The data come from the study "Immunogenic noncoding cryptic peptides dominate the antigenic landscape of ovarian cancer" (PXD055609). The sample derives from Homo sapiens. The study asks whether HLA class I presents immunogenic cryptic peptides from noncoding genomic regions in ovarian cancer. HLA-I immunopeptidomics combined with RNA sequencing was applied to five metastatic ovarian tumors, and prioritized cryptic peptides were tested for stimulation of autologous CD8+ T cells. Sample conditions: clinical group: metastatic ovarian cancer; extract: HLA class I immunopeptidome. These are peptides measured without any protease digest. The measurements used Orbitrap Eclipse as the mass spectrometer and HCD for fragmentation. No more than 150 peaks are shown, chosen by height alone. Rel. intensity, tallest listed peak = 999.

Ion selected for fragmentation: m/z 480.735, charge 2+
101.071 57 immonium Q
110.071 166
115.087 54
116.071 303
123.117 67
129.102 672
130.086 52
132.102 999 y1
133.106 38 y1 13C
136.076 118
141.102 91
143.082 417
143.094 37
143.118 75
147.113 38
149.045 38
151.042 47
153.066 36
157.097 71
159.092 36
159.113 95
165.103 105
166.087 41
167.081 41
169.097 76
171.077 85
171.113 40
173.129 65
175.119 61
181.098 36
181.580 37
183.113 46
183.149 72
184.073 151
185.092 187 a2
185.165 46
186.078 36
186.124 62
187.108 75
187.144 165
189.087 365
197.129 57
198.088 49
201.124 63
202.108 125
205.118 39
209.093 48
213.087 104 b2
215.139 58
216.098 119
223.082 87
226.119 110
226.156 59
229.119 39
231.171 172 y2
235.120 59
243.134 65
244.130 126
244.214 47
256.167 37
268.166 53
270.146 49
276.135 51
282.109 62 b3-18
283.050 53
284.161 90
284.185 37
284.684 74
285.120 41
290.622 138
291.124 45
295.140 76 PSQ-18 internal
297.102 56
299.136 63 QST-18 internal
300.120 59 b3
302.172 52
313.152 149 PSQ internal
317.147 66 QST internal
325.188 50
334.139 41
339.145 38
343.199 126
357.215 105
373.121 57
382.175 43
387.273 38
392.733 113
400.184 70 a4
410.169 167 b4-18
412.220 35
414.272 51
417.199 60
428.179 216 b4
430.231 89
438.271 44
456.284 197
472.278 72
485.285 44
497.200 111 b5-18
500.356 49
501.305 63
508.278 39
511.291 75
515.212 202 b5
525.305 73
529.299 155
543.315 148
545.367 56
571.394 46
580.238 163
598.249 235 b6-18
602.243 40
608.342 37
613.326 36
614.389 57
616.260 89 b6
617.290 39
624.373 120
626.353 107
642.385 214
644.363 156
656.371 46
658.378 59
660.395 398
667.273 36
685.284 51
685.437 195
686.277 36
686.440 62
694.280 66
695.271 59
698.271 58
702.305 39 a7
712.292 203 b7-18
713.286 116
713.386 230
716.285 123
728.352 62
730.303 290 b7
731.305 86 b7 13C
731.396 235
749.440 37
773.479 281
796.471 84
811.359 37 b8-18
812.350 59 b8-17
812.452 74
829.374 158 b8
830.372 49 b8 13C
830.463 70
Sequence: DPSQSTNVL - very high
Monoisotopic mass: 959.4560 Da
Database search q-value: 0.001
Residues the ladder does not order: D1-P2